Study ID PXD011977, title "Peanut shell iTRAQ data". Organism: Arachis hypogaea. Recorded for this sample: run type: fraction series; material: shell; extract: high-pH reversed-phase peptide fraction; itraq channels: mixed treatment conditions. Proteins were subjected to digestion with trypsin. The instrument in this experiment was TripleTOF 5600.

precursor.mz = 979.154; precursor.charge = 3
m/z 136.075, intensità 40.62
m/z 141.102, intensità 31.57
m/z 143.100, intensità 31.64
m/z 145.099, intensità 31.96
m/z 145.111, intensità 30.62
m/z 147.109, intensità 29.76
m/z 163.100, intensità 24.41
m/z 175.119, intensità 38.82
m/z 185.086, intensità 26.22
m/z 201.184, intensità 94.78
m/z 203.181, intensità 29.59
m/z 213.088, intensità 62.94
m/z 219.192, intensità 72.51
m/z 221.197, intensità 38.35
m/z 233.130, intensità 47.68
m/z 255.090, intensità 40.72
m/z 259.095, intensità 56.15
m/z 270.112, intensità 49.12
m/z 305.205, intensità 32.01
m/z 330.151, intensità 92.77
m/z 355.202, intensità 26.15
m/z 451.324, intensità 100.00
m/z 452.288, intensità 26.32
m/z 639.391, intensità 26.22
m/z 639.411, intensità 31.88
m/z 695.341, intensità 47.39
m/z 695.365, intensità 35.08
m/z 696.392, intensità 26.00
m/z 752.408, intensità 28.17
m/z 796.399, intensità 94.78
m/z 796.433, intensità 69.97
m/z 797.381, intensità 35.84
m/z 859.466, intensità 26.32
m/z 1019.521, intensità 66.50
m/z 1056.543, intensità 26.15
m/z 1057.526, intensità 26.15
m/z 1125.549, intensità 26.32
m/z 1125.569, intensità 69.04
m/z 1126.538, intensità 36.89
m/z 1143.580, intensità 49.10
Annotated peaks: 451.324 -> y1 | 639.391 -> y3 | 859.466 -> y5 | 1019.521 -> y6 | 452.288 -> b1 | 695.365 -> b4 | 796.399 -> b5 | 1056.543 -> b7 | 1143.580 -> b8 | 1125.549 -> b8-18 | 270.112 -> GPD internal | 136.075 -> imm(Y)
Interpretation: [+304.2054]-FGGETPYSIMFGPDIC[+57.0215]GYSTK[+304.2054]
Probability correct: 90%
PTMs: an iTRAQ 8-plex tag on the N-terminus, carbamidomethylation on C16 and an iTRAQ 8-plex tag on K21
Molecular formula: C119[13C]14H199N29[15N]2O39S2
Intensity explained: 32%
Backbone bonds with an ion: 9 of 20
Measured neutral mass: 2934.440 Da
Order not fixed by the main ion series: G2-E4, P6-Y7, I9-I15, G17-Y18, S19-T20